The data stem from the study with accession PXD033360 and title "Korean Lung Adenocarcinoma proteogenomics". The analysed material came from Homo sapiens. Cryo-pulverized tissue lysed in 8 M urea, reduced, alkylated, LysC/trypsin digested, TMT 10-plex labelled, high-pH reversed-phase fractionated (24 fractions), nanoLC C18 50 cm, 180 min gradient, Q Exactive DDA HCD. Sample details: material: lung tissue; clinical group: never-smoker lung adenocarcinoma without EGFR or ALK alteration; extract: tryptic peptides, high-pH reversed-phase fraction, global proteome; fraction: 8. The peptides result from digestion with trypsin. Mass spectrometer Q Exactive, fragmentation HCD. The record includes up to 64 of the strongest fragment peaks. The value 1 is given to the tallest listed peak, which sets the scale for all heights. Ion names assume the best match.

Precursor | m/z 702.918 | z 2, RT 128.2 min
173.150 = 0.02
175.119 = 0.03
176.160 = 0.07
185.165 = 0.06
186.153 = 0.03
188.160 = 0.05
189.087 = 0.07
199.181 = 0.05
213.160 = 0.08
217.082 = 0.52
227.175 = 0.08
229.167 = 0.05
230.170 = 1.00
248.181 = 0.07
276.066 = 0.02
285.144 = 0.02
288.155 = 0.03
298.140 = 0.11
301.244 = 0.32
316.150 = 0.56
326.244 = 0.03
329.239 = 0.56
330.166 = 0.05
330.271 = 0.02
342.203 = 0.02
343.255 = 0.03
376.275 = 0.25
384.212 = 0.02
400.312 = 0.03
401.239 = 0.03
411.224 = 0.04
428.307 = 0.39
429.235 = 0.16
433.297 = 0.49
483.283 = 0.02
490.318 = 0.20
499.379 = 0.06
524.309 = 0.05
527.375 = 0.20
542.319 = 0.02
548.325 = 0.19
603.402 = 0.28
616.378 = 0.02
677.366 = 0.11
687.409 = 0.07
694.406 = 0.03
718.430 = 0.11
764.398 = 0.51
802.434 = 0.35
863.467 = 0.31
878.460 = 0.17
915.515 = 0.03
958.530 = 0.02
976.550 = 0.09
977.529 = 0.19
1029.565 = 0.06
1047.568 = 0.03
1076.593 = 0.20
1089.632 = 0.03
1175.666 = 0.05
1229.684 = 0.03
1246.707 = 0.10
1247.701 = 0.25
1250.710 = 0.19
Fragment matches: {"230.170": "whole tag", "301.244": "a1", "329.239": "b1", "376.275": "y1", "400.312": "a2", "428.307": "b2", "490.318": "y2", "499.379": "a3", "527.375": "b3", "603.402": "y3", "687.409": "b4", "694.406": "prec-NH3++", "718.430": "y4", "802.434": "b5", "878.460": "y5", "915.515": "b6", "977.529": "y6", "1029.565": "b7", "1076.593": "y7"}
ID: (tmt)-VVVC(cam)DINK(tmt)
Est. probability: 0.99
Modifications: a TMT 6/10/11-plex tag on the N-terminus, carbamidomethylation on C4 and a TMT 6/10/11-plex tag on K8 | Monoisotopic mass: 1403.8212 Da | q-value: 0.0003 | From protein: 2-methoxy-6-polyprenyl-1,4-benzoquinol methylase, mitochondrial (COQ5, Q5HYK3) | Precursor neutral mass: 1403.821 Da